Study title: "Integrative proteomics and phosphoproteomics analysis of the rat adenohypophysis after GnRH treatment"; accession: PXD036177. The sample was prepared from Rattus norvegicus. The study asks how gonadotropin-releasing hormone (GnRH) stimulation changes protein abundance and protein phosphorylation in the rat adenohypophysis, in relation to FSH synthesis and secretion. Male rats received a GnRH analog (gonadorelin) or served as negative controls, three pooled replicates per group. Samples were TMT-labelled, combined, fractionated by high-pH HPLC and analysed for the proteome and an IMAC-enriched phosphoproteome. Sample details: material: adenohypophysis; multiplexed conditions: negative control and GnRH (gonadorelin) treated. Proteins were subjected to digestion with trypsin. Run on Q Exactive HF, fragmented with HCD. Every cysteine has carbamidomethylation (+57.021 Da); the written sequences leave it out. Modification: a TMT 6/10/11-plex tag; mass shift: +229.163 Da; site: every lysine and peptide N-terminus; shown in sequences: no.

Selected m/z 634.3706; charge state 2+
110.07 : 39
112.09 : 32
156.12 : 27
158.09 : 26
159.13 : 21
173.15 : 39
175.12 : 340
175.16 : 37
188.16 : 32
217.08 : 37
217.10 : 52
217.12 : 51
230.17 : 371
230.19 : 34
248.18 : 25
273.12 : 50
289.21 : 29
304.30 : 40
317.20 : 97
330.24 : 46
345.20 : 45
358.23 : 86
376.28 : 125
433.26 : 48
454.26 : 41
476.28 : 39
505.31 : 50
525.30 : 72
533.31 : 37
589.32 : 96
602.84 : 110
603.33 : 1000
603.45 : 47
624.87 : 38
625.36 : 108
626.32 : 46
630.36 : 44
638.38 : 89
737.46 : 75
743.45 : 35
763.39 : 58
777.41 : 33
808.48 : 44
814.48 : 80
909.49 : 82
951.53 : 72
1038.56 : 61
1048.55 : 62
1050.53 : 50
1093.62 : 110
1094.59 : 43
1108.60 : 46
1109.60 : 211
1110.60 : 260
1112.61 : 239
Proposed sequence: SHALVAGIDR (confidence 0.99)
Precursor mass error: +1.5 ppm
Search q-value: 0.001
Observed mass: 1266.727 Da
Peptide ends: one end was not made by the enzyme
Marked peaks: y1 at 175.12, y6 at 630.36, y7 at 743.45, y8 at 814.48, y9 at 951.53, b1 at 317.20, b2 at 454.26, b3 at 525.30, b4 at 638.38, b5 at 737.46, b6 at 808.48, b7(2+) at 433.26, b9 at 1093.62, y1-17 at 158.09, y2-17 at 273.12, a1 at 289.21, precursor-18(2+) at 625.36, immonium H at 110.07, immonium R-17 at 112.09, intact tag at 230.17